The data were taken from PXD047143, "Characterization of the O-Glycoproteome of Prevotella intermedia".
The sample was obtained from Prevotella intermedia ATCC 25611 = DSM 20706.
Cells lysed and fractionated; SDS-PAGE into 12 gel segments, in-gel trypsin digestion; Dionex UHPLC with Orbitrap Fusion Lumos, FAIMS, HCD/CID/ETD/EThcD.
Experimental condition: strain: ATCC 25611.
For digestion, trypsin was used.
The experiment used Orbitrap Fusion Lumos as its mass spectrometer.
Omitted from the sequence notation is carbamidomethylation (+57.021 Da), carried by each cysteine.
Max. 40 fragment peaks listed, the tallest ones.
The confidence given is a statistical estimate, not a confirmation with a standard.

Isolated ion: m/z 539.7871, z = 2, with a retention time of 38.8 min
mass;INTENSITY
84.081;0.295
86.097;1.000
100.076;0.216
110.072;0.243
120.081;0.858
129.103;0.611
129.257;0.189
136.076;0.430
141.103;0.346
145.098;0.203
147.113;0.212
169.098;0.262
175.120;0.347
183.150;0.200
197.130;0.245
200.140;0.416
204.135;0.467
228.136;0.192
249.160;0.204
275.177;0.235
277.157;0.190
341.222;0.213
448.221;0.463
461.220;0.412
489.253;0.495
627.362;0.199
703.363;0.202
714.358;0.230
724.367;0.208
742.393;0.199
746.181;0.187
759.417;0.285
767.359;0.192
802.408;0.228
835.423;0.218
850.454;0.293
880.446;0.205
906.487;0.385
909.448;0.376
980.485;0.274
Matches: {"ATFQQLWGK": "98%"}
Monoisotopic mass: 1077.5607 Da | Precursor mass error: -1.0 ppm | Matched intensity: 39% | Cleavages seen: 5 of 8 | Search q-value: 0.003 | Observed mass: 1077.560 Da | Stretches of unproven order: A1-T2, Q5-W7
Assigned peaks: {"86.097": "imm L/I", "120.081": "imm F", "129.103": "y1-H2O+", "204.135": "y2+", "448.221": "b4+", "906.487": "y7+", "84.081": "imm K-NH3", "759.417": "y6+", "147.113": "y1+", "145.098": "a2+", "742.393": "y6-NH3+"}